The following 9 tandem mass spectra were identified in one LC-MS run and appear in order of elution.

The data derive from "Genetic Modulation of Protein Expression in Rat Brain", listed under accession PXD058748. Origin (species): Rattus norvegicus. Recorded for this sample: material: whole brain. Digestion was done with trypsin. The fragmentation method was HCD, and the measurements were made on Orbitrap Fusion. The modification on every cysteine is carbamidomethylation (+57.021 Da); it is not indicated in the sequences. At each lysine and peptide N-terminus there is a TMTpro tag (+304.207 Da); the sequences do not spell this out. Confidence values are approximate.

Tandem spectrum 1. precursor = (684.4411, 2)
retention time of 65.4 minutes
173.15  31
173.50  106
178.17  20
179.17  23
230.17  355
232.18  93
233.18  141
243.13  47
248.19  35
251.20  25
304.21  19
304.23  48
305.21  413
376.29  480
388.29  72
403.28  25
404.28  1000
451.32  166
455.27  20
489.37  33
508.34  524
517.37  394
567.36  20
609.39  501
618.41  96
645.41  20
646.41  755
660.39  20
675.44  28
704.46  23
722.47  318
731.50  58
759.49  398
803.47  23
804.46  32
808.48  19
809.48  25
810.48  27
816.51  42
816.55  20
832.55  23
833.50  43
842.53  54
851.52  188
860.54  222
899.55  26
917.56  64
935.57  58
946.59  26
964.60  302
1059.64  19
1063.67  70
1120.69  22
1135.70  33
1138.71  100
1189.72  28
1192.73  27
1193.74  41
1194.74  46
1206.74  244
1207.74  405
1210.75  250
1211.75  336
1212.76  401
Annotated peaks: y1 +K (451.32); y2 +G (508.34); y3 +T (609.39); y4 +L (722.47); y5 +E (851.52); y6 +L (964.60); b1 +V (404.28); b2 +L (517.37); b3 +E (646.41); b4 +L (759.49); b5 +T (860.54); b6 +G (917.56); y4-H2O (704.46); y5-H2O (833.50); y6-H2O (946.59); b5-H2O (842.53); b6-H2O (899.55); a1 (376.29); a2 (489.37); a3 (618.41); a4 (731.50); a5 (832.55); prec-H2O++ (675.44); internal LE (243.13); whole tag (305.21)
Best candidate: VLELTGK 99%

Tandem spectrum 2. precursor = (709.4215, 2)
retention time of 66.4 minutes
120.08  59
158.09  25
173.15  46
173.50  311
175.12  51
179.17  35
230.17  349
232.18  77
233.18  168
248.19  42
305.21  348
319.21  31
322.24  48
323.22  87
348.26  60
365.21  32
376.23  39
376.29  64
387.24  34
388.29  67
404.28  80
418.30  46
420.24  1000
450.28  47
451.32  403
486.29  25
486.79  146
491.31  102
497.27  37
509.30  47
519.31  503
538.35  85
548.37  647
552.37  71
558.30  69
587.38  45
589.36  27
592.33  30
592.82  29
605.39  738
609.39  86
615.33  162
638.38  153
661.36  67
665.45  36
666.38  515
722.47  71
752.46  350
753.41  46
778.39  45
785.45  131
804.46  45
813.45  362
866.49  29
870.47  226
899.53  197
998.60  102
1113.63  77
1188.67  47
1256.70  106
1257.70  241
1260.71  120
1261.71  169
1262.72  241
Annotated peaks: y1 +K (451.32); y2 +P (548.37); y3 +G (605.39); y4 +F (752.46); y5 +F (899.53); y6 +V (998.60); b1 +D (420.24); b2 +V (519.31); b3 +F (666.38); b4 +F (813.45); b5 +G (870.47); y3-H2O (587.38); a2 (491.31); a3 (638.38); a4 (785.45); immonium F (120.08); whole tag (305.21)
Best candidate: DVFFGPK 99%
Taxon: Rattus norvegicus

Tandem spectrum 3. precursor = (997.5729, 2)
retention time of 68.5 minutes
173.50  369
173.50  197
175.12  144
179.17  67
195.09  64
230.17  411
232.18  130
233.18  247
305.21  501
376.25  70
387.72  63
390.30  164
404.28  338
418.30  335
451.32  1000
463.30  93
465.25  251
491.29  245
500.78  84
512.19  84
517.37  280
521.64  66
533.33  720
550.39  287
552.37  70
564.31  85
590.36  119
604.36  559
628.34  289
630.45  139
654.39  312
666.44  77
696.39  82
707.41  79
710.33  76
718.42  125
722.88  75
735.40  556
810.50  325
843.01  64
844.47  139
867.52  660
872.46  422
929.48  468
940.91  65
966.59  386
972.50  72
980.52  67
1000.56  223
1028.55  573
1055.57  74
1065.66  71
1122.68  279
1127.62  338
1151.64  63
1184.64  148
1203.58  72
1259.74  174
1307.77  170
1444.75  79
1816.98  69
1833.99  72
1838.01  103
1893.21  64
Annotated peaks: y1 +K (451.32); y2 +V (550.39); y4 +PY (810.50); y5 +G (867.52); y6 +V (966.59); y7 +V (1065.66); y8 +G (1122.68); y9 +H (1259.74); b1 +I (418.30); b2 +D (533.33); b3 +A (604.36); b4 +M (735.40); b5 +H (872.46); b6 +G (929.48); b6++ (465.25); b7 +V (1028.55); b8 +V (1127.62); b8++ (564.31); b9 +G (1184.64); b11 +PY (1444.75); b11++ (722.88); a1 (390.30); a4 (707.41); a5 (844.47); a7 (1000.56); internal HG (195.09); whole tag (305.21)
Best candidate: IDAMHGVVGPYVK 99%
Taxon: Rattus norvegicus

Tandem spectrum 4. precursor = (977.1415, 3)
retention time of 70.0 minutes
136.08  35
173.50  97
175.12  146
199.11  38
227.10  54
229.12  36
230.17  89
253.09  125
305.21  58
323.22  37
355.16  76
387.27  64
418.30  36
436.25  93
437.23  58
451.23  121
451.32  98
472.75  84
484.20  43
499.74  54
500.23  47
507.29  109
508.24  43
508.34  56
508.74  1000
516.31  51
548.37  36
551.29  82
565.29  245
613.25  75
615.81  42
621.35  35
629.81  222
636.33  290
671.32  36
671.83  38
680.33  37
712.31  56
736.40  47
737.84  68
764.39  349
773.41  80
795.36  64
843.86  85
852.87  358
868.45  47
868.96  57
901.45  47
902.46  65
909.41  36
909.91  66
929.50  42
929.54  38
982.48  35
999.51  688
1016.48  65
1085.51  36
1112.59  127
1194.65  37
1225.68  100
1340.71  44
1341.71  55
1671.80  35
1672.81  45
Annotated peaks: y1 +R (175.12); y3 +VI (387.27); y4 +E (516.31); y6 +QE (773.41); y7 +E (902.46); y8 +P (999.51); y9 +L (1112.59); y10 +L (1225.68); y11 +D (1340.71); y14 +TDD (1671.80); b1 +M (436.25); b2 +A (507.29); b3 +E (636.33); b4 +Q (764.39); b5 +H (901.45); b5++ (451.23); b6 +D (1016.48); b6++ (508.74); b7++ +L (565.29); b8++ +E (629.81); b9++ +T (680.33); b10++ +D (737.84); b11++ +D (795.36); b12++ +D (852.87); b13++ +L (909.41); y8-NH3 (982.48); b6-H2O++ (499.74); b6-NH3++ (500.23); b9-H2O++ (671.32); b12-H2O++ (843.86); a4 (736.40); internal PE-CO (199.11); internal PE (227.10); internal DL (229.12); internal HD (253.09); internal PEQ (355.16); internal PEQE (484.20); internal PEQEE (613.25); internal PEQEEV (712.31); whole tag (305.21); b9-H2O++ iso1 (671.83); b13++ iso1 (909.91); y11 iso1 (1341.71); y14 iso1 (1672.81)
Best candidate: MAEQHDLETDDDLLPEQEEVIR 99%
Taxon: Rattus norvegicus

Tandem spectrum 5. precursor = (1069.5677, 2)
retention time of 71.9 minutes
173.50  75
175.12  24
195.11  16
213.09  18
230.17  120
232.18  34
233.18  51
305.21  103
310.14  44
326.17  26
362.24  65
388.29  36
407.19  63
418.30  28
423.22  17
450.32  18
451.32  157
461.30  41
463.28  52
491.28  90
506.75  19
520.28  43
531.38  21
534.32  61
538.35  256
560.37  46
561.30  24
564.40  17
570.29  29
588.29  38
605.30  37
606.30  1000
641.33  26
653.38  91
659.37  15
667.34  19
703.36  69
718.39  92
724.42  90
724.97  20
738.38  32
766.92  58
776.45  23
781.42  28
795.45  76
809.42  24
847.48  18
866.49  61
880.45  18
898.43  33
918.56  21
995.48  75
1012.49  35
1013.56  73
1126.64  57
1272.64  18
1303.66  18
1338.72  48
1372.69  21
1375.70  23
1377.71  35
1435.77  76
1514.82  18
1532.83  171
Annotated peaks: y1 +K (451.32); y2 +S (538.35); y3 +D (653.38); y4 +A (724.42); y5 +A (795.45); y6 +A (866.49); y7 +F (1013.56); y8 +I (1126.64); y10 +PD (1338.72); y11 +P (1435.77); y11++ (718.39); y12 +P (1532.83); y12++ (766.92); b1 +G (362.24); b2 +E (491.28); b3 +D (606.30); b4 +P (703.36); b7 +PPD (1012.49); b9 +IF (1272.64); y12-H2O (1514.82); b3-H2O (588.29); a2 (463.28); internal PP (195.11); internal DP (213.09); internal DPP (310.14); internal PDI (326.17); internal DPPP (407.19); internal PPDI (423.22); internal PPPDI (520.28); internal PPDIF (570.29); internal PPDIFA (641.33); internal PPPDIF (667.34); whole tag (305.21)
Best candidate: GEDPPPDIFAAADSK 99%
Taxon: Rattus norvegicus

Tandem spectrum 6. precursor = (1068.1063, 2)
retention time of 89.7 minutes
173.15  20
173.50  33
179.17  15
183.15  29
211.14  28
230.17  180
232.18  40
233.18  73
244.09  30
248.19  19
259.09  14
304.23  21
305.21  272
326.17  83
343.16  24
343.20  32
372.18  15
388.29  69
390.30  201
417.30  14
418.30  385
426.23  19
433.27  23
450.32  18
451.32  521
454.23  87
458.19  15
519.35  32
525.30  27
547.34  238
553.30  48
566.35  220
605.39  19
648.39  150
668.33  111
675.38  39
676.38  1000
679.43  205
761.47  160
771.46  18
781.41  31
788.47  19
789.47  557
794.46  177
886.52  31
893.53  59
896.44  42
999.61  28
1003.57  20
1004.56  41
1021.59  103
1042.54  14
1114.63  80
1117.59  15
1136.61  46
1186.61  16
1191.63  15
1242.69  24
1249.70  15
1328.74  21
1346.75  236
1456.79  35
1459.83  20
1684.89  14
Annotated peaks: y1 +K (451.32); y2 +D (566.35); y3 +I (679.43); y4 +D (794.46); y5 +V (893.53); y6 +Q (1021.59); y7 +D (1136.61); y8 +L (1249.70); y9 +P (1346.75); y10 +I (1459.83); b1 +I (418.30); b2 +E (547.34); b3 +E (676.38); b4 +I (789.47); b5 +P (886.52); b6 +L (999.61); b7 +D (1114.63); b8 +Q (1242.69); b10 +VD (1456.79); b12 +ID (1684.89); y6-H2O (1003.57); y6-NH3 (1004.56); y9-H2O (1328.74); b4-H2O (771.46); a1 (390.30); a2 (519.35); a3 (648.39); a4 (761.47); internal IP-CO (183.15); internal IP (211.14); internal DQ (244.09); internal EE (259.09); internal PLD (326.17); internal DQV (343.16); internal EEI (372.18); internal PLDQ (454.23); internal DQVD (458.19); internal PLDQV (553.30); internal PLDQVD (668.33); whole tag (305.21)
Best candidate: IEEIPLDQVDIDK 99%
Taxon: Rattus norvegicus

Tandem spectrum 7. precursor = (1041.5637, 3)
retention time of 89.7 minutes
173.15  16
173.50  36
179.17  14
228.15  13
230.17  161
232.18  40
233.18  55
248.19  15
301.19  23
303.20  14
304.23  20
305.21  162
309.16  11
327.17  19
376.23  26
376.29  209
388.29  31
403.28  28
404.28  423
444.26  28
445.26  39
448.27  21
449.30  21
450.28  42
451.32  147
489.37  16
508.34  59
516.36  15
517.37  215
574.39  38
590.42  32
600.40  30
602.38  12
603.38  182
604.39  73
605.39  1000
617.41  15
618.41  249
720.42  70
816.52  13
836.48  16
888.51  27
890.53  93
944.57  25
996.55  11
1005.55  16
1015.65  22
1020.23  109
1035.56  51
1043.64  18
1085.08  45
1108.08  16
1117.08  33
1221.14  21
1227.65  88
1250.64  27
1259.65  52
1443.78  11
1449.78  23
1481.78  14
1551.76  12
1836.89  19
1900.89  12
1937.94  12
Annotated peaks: y1 +K (451.32); y2 +G (508.34); y3 +P (605.39); y3++ (303.20); y4 +D (720.42); y6 +GL (890.53); y7 +D (1005.55); b1 +V (404.28); b2 +L (517.37); b3 +T (618.41); b5 +PT (816.52); b6 +Q (944.57); b7 +V (1043.64); b17++ (1117.08); b20++ +GLD (1259.65); b3-H2O (600.40); b17-H2O++ (1108.08); b20-H2O++ (1250.64); a1 (376.29); a2 (489.37); a3 (590.42); a7 (1015.65); prec-CH4SO+++ (1020.23); prec-H2O+++ (1035.56); internal PTQ-H2O (309.16); internal PTQ (327.17); whole tag (305.21)
Best candidate: VLTPTQVM[+15.9949]NRPSSISWDGLDPGK 99%
Taxon: Rattus norvegicus

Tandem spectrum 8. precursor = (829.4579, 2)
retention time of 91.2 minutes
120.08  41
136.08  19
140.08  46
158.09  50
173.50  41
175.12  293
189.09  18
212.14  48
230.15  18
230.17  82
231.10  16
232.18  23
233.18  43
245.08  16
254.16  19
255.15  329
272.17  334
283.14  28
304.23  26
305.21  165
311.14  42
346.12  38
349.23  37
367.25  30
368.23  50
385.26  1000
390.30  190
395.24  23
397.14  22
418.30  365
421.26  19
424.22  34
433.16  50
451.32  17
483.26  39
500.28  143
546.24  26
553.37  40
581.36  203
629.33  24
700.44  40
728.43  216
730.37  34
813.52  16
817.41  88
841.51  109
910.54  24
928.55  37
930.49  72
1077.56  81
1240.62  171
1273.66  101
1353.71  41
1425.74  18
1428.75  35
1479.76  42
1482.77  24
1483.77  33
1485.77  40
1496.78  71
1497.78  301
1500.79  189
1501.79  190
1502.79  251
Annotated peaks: y1 +R (175.12); y2 +P (272.17); y3 +L (385.26); y4 +D (500.28); y5 +E (629.33); y6 +T (730.37); y7 +S (817.41); y8 +L (930.49); y9 +F (1077.56); y10 +Y (1240.62); b1 +L (418.30); b2 +Y (581.36); b3 +F (728.43); b4 +L (841.51); b5 +S (928.55); b8 +TED (1273.66); y1-NH3 (158.09); y2-H2O (254.16); y2-NH3 (255.15); y3-H2O (367.25); y3-NH3 (368.23); y4-NH3 (483.26); b5-H2O (910.54); a1 (390.30); a2 (553.37); a3 (700.44); a4 (813.52); internal ST (189.09); internal TE (231.10); internal ED (245.08); internal YF-CO (283.14); internal YF (311.14); internal TED (346.12); internal YFL (424.22); internal STED (433.16); immonium F (120.08); immonium Y (136.08); whole tag (305.21)
Best candidate: LYFLSTEDLPR 99%
Taxon: Rattus norvegicus

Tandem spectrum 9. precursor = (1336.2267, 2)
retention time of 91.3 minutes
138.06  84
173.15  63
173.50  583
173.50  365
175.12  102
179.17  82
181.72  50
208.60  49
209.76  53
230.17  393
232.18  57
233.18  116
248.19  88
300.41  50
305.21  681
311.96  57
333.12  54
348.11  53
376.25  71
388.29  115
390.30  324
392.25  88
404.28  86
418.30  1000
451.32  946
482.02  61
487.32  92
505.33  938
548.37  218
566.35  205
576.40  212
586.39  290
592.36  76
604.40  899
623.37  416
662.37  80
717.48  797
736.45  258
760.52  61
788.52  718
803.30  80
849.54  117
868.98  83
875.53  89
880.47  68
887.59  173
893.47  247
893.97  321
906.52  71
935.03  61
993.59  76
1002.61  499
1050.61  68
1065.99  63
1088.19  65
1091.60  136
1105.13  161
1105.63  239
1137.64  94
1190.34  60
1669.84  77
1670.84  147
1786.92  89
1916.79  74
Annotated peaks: y1 +K (451.32); y2 +D (566.35); y3 +G (623.37); y4 +L (736.45); y5 +L (849.54); y7 +GS (993.59); y8 +G (1050.61); y9 +S (1137.64); y14 (1669.84); b1 +L (418.30); b2 +S (505.33); b3 +V (604.40); b4 +L (717.48); b5 +A (788.52); b6 +V (887.59); b7 +D (1002.61); b2-H2O (487.32); b3-H2O (586.39); a1 (390.30); a3 (576.40); a5 (760.52); whole tag (305.21); y14 iso1 (1670.84)
Best candidate: LSVLAVDPSSCTSGGSLLGDK 99%
Taxon: Rattus norvegicus